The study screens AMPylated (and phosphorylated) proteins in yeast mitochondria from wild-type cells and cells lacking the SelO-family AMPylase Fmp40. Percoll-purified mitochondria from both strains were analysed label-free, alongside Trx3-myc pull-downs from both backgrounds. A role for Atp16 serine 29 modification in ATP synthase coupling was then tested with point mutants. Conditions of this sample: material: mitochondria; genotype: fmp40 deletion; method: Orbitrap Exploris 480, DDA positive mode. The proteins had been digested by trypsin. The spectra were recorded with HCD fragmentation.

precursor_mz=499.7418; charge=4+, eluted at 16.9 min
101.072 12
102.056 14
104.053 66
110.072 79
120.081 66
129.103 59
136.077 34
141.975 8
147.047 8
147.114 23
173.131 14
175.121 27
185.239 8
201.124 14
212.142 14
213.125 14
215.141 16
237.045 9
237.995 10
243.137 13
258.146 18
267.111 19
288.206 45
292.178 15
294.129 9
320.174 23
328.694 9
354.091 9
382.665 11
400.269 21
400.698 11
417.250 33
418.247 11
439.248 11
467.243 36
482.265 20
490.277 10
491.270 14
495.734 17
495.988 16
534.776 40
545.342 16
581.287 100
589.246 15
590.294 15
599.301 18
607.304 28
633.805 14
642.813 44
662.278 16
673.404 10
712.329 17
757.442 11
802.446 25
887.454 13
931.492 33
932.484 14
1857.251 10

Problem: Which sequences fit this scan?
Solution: {"RYFNMSEHEEQKELR": "secure"}

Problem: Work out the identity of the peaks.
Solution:
  581.287 b4+
  110.072 immonium H
  104.053 immonium M
  120.081 immonium F
  288.206 y2+
  642.813 y10++
  534.776 y8++
  467.243 b3+
  136.077 immonium Y
  417.250 y3+
  931.492 y7+
  175.121 y1+
  802.446 y6+
  320.174 b2+
  267.111 int. EH
  258.146 int. KE
  599.301 y9++
  712.329 b5+
  215.141 int. EL-CO
  545.342 y4+
  662.278 b10++
  292.178 a2+
  590.294 y9-H2O++
  589.246 b9-NH3++
  102.056 immonium E
  633.805 y10-H2O++
  243.137 int. EL
  101.072 immonium Q
  439.248 a3+
  673.404 y5+
  328.694 y5-NH3++